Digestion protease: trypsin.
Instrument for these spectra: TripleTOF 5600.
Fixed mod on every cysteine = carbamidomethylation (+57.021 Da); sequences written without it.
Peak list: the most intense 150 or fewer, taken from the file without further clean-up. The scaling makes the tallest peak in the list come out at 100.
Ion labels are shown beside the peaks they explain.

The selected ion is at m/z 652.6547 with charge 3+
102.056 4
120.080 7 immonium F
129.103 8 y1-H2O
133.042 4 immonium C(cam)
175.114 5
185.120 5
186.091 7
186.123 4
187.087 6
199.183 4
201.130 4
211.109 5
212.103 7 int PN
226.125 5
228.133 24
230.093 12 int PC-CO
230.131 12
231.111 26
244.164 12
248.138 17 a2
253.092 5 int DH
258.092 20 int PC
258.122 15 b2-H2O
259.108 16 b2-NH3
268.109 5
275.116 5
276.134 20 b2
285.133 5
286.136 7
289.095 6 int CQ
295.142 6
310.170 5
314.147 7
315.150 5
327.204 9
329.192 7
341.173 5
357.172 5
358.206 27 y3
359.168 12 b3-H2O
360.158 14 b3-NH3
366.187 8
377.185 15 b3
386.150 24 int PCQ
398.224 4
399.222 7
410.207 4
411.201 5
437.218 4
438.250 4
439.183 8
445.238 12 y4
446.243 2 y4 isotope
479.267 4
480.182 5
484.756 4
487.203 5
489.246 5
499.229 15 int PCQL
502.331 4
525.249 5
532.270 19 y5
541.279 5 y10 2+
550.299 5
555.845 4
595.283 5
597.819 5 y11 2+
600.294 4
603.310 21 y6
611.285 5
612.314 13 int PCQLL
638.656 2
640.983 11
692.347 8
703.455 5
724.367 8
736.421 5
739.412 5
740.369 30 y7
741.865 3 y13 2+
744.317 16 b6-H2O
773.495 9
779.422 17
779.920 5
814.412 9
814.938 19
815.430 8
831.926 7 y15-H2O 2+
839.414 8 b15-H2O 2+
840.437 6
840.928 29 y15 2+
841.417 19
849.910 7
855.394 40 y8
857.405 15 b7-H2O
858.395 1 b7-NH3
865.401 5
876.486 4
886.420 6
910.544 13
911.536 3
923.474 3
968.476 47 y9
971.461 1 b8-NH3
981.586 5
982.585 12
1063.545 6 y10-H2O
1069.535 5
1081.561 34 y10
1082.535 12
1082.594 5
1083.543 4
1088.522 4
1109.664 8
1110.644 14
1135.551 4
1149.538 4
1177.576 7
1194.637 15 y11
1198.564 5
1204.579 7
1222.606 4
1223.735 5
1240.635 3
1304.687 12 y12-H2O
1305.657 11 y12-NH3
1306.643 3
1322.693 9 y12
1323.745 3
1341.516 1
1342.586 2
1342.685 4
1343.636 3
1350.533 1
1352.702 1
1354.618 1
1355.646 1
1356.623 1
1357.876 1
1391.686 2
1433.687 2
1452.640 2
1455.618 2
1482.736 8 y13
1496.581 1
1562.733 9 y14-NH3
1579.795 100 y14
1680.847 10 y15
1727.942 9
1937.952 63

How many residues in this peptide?
Residue count: 17.

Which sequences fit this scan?
QFTPCQLLIDHASSPNK [strong, 90%]